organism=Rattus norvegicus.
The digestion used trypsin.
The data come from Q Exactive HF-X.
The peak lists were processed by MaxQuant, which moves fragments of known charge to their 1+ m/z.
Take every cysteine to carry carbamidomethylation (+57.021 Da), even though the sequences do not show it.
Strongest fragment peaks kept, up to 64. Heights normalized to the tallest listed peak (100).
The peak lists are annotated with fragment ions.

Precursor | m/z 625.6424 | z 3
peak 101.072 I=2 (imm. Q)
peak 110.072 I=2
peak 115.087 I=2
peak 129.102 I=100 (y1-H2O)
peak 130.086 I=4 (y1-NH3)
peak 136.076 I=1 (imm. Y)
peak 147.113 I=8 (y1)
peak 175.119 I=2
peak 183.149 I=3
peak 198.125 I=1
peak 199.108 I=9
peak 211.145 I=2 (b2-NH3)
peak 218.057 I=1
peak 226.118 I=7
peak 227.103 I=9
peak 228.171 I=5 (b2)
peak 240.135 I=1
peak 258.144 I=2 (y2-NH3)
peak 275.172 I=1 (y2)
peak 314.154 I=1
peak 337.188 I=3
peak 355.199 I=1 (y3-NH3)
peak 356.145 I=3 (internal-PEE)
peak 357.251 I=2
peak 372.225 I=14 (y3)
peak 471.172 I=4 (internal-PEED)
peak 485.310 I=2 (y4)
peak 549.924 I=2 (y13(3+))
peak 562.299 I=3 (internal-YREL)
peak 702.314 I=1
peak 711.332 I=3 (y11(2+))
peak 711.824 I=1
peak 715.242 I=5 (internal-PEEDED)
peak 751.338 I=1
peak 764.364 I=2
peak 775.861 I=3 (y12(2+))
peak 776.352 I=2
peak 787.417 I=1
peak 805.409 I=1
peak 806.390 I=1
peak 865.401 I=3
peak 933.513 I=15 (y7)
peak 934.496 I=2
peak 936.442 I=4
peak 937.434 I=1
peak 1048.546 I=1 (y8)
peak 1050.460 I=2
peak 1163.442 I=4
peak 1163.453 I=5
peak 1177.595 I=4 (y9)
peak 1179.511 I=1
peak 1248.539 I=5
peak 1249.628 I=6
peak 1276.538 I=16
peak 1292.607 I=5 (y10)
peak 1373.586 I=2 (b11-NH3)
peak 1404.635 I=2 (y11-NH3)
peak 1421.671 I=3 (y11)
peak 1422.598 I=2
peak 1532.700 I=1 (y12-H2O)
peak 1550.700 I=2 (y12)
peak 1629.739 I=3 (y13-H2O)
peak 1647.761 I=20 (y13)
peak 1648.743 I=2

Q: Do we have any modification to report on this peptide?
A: Negative.

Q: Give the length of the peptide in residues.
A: It contains 15 residues.

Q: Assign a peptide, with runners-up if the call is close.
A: VKPEEDEDYRELPQK
Est. probability: 99%